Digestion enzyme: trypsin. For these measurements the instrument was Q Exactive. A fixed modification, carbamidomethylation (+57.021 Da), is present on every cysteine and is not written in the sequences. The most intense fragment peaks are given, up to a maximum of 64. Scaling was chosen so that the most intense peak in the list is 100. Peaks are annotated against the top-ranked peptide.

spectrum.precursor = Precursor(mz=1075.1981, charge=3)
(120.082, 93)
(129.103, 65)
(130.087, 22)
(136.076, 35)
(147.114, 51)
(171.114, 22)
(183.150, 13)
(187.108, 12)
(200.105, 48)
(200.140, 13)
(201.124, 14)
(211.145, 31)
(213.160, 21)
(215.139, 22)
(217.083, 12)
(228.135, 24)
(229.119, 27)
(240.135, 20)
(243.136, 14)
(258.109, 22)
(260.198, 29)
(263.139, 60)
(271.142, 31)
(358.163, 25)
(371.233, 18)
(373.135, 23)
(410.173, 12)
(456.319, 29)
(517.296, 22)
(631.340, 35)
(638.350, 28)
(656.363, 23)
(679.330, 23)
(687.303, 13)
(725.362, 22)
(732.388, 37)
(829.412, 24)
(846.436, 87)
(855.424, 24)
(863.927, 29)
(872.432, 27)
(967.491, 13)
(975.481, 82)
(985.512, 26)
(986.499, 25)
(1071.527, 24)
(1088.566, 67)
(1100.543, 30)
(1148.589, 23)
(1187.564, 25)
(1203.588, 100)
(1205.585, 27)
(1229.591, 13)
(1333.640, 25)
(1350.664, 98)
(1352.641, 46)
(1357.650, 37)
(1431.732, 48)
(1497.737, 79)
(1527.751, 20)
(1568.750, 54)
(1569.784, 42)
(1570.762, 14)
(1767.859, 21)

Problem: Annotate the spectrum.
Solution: 120.082 -> imm F; 129.103 -> y1-H2O; 130.087 -> y1-NH3; 147.114 -> y1; 171.114 -> int VA; 200.105 -> int AQ; 200.140 -> int QV-CO; 201.124 -> int LS; 215.139 -> int EL-CO; 217.083 -> int SE; 228.135 -> int QV; 229.119 -> int VE; 240.135 -> b2-H2O; 243.136 -> int EL; 258.109 -> int EQ; 260.198 -> y2; 263.139 -> b5-H2O++; 271.142 -> int AQA; 358.163 -> int ELD; 371.233 -> y3-H2O; 373.135 -> int DEQ; 410.173 -> int FFD; 517.296 -> y4; 631.340 -> y5; 638.350 -> b6-H2O; 656.363 -> b6; 679.330 -> b12++; 732.388 -> y6; 829.412 -> y7-NH3; 846.436 -> y7; 855.424 -> b8-NH3; 863.927 -> b16++; 872.432 -> b8; 967.491 -> b9-H2O; 975.481 -> y8; 985.512 -> b9; 1071.527 -> y9-NH3; 1088.566 -> y9; 1100.543 -> b10; 1203.588 -> y10; 1229.591 -> b11; 1333.640 -> y11-NH3; 1350.664 -> y11; 1357.650 -> b12; 1497.737 -> y12; 1527.751 -> b14; 1568.750 -> y13; 1767.859 -> y15

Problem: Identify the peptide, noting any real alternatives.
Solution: EKGVELSELDEQVAQAFFDLENTNQELK
Conf.: 99%
Other candidates: n/a

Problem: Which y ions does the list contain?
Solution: y1, y2, y4, y5, y6, y7, y8, y9, y10, y11, y12, y13 and y15.